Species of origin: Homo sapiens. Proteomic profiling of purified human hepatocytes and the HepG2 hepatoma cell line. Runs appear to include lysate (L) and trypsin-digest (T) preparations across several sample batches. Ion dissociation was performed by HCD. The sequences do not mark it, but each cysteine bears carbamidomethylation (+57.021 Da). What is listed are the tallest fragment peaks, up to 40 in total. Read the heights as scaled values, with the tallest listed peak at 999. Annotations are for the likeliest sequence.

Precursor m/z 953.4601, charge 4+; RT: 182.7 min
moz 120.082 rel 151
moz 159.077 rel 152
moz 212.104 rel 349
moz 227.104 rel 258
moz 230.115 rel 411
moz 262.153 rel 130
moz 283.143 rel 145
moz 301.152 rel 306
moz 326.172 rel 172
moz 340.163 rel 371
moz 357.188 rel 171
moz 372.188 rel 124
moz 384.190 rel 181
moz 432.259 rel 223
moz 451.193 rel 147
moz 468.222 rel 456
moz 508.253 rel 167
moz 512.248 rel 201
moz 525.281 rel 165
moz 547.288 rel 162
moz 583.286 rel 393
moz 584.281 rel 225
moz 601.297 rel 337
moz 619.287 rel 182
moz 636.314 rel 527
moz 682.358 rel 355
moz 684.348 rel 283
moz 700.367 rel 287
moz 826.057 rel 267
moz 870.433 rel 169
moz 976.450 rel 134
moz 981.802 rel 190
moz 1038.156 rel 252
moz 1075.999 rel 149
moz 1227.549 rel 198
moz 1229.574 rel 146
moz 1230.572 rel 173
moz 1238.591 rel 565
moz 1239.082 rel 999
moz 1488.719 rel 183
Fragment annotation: 120.082 [imm F]; 159.077 [b2]; 212.104 [b3-H2O]; 227.104 [PE internal]; 230.115 [b3]; 262.153 [y2]; 283.143 [b4-H2O]; 301.152 [b4]; 326.172 [PEV internal]; 340.163 [PNQ internal]; 372.188 [AATQ internal]; 384.190 [b5-H2O]; 432.259 [y4]; 468.222 [PNQQ internal]; 508.253 [PAPNQ internal]; 512.248 [b6-H2O]; 547.288 [y5]; 583.286 [b7-H2O]; 601.297 [b7]; 636.314 [PAPNQQ internal]; 682.358 [b8-H2O]; 684.348 [y6]; 700.367 [b8]; 826.057 [y20+++]; 870.433 [y7]; 981.802 [y24+++]; 1075.999 [y17++]; 1227.549 [y10]; 1229.574 [y20-H2O++]; 1238.591 [y20++]; 1239.082 [y20++ iso1]
Possible sequences:
* SAAATQAVPAPNQQPEVFCN(deam)QIFINNEWHDAVSR	40%
* SAAATQAVPAPNQQPEVFCNQ(deam)IFINNEWHDAVSR	35%
* SAAATQAVPAPNQQPEVFCNQIFIN(deam)NEWHDAVSR	10%
* SAAATQAVPAPNQQPEVFCNQIFINN(deam)EWHDAVSR	10%
Source protein: Aldehyde dehydrogenase, mitochondrial (ALDH2, P05091)
Position in protein: 18-51
Protein's organism: Homo sapiens
Neutral mass: 3809.811 Da